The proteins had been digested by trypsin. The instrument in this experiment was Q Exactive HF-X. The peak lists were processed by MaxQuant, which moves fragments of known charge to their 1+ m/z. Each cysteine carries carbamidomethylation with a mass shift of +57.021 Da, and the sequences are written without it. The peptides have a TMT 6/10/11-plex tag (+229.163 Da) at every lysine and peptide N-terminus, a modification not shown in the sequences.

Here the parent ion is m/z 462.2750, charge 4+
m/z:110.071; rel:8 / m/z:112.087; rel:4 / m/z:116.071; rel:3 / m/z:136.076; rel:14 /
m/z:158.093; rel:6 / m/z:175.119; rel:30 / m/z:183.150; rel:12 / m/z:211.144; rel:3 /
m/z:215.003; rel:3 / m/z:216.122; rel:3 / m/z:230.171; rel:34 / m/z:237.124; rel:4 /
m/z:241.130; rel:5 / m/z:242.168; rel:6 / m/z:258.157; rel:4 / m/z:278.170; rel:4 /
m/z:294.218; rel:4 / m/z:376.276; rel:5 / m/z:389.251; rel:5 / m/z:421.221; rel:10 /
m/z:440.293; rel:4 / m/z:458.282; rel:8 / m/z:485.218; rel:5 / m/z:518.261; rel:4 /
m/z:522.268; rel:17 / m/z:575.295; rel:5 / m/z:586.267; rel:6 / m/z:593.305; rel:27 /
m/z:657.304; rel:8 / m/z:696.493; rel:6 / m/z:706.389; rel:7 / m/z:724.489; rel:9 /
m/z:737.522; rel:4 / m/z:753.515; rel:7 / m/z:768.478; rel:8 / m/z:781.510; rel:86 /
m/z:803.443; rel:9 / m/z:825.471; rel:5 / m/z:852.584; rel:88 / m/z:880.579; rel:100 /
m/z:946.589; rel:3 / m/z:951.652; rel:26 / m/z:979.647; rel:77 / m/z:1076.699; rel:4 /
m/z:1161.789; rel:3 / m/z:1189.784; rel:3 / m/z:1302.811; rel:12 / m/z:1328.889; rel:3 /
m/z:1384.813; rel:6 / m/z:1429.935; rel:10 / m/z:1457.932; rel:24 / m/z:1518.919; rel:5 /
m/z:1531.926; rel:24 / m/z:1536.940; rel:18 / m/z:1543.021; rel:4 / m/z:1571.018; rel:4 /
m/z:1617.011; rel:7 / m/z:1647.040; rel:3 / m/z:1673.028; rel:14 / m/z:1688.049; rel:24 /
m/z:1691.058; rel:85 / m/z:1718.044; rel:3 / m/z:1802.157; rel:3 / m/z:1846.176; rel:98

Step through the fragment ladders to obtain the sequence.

The precursor ion at m/z 462.2750 carries charge 4+, so its neutral mass is 1845.071 Da.

Here is the y series, read from the C-terminus and starting from water plus a proton (19.018):
y1 175.119: +156.101 = R
y3 485.218: +310.099 = a gap (could be M(+15.99) + Y, in either order)
y4 586.267: +101.049 = T
y5 657.304: +71.037 = A
Interval from the last y ion to the full peptide (MH+): 1188.77 = a stretch that the mass alone does not identify

The b series is read from the N-terminus and starts from a proton (1.007):
b2 724.489: +723.482 = a gap (could be H + K(+229.16), after taking off the terminal +229.16, in either order)
b3 781.510: +57.021 = G
b4 880.579: +99.069 = V
b5 979.647: +99.068 = V
b6 1076.699: +97.052 = P
b7 1189.784: +113.085 = L/I

Reading, N- to C-terminus: {723.482}GVVPLAT{310.099}R (unresolved stretches are given as masses). Read L as L or I.

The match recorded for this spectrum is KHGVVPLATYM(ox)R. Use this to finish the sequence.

- (tmt)-K(tmt)H: calculated 723.480, observed 723.482
- YM(ox): calculated 310.099, observed 310.099
Its calculated mass is 1845.070 Da, and the precursor gives 1845.071.

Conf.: secure, 99%
Fragment assignments:
y1+ 175.119
y3+ 485.218
y4+ 586.267
y5+ 657.304
b1++ 294.218
b2+ 724.489
b2+++ 242.168
b3+ 781.510
b4+ 880.579
b5+ 979.647
b6+ 1076.699
b7+ 1189.784
y1-NH3+ 158.093
y2-CH4SO+ 258.157
y3-CH4SO+ 421.221
y4-CH4SO+ 522.268
y5-CH4SO+ 593.305
y6-CH4SO+ 706.389
y7-CH4SO+ 803.443
a2+ 696.493
a3+ 753.515
a4+ 852.584
a5+ 951.652
a7+ 1161.789
imm(H) 110.071
imm(R-NH3) 112.087
imm(Y) 136.076
whole tag 230.171